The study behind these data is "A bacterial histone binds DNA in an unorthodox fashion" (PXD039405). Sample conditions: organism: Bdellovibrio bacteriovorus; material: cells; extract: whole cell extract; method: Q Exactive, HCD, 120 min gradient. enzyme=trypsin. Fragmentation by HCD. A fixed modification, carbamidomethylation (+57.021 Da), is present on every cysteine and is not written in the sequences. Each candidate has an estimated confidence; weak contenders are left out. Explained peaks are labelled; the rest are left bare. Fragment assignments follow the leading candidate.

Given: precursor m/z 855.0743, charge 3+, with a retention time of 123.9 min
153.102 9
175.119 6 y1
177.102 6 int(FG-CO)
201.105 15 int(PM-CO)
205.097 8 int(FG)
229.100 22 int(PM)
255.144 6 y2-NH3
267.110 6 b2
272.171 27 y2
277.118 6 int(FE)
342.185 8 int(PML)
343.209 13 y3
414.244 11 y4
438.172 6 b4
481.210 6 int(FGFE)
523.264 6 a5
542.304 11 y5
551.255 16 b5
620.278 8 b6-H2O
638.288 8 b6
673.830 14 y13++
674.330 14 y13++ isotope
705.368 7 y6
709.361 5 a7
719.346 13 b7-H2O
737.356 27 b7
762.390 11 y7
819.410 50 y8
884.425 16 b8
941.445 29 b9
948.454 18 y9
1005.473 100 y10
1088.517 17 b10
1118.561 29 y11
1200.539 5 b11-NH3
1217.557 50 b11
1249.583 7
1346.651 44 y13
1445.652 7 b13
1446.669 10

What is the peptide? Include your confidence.
1) HEGNISVFGFEPMLGEGGYQAAPR (0.99)

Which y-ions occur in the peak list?
y1, y2, y3, y4, y5, y6, y7, y8, y9, y10, y11 and y13.